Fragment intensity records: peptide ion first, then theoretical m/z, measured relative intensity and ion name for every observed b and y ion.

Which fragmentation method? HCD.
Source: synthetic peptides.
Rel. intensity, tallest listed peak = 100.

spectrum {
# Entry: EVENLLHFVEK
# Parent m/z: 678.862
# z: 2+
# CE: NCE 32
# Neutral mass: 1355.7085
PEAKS
(147.11 45) <y1>
(229.12 45) <b2>
(276.16 40) <y2>
(330.18 1) <y5^2>
(358.16 11) <b3>
(375.22 27) <y3>
(443.26 6) <y7^2>
(472.20 16) <b4>
(500.28 17) <y8^2>
(522.29 64) <y4>
(564.81 39) <y9^2>
(585.29 18) <b5>
(614.34 18) <y10^2>
(659.35 100) <y5>
(698.37 8) <b6>
(772.44 95) <y6>
(835.43 17) <b7>
(885.52 32) <y7>
(982.50 30) <b8>
(999.56 54) <y8>
(1081.57 17) <b9>
(1128.60 78) <y9>
(1210.61 17) <b10>
(1227.67 2) <y10>
}

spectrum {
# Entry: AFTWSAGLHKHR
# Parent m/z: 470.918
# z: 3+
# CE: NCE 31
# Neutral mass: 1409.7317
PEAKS
(175.12 32) <y1>
(219.11 37) <b2>
(289.17 12) <y4^2>
(312.18 31) <y2>
(320.16 9) <b3>
(345.71 3) <y5^2>
(374.22 14) <y6^2>
(409.74 22) <y7^2>
(440.27 25) <y3>
(453.26 100) <y8^2>
(546.30 67) <y9^2>
(577.33 29) <y4>
(596.82 99) <y10^2>
(670.35 7) <y11^2>
(690.42 5) <y5>
(747.44 20) <y6>
(818.47 15) <y7>
(905.51 46) <y8>
(1091.59 1) <y9>
}

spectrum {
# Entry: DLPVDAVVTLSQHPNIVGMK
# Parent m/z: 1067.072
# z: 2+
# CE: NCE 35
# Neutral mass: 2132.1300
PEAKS
(147.11 9) <y1>
(229.12 13) <b2>
(278.15 5) <y2>
(326.17 22) <b3>
(335.17 27) <y3>
(425.24 7) <b4>
(434.24 17) <y4>
(540.27 6) <b5>
(547.33 5) <y5>
(555.79 2) <y10^2>
(611.30 39) <b6>
(661.37 6) <y6>
(662.86 5) <y12^2>
(710.37 20) <b7>
(712.39 6) <y13^2>
(758.42 100) <y7>
(761.92 5) <y14^2>
(797.44 6) <y15^2>
(809.44 7) <b8>
(854.96 4) <y16^2>
(895.48 26) <y8>
(910.49 3) <b9>
(953.02 17) <y18^2>
(1009.56 1) <y19^2>
(1023.54 6) <y9>
(1110.57 39) <y10>
(1223.66 18) <y11>
(1324.70 34) <y12>
(1375.72 2) <b13>
(1423.77 24) <y13>
(1522.84 3) <y14>
}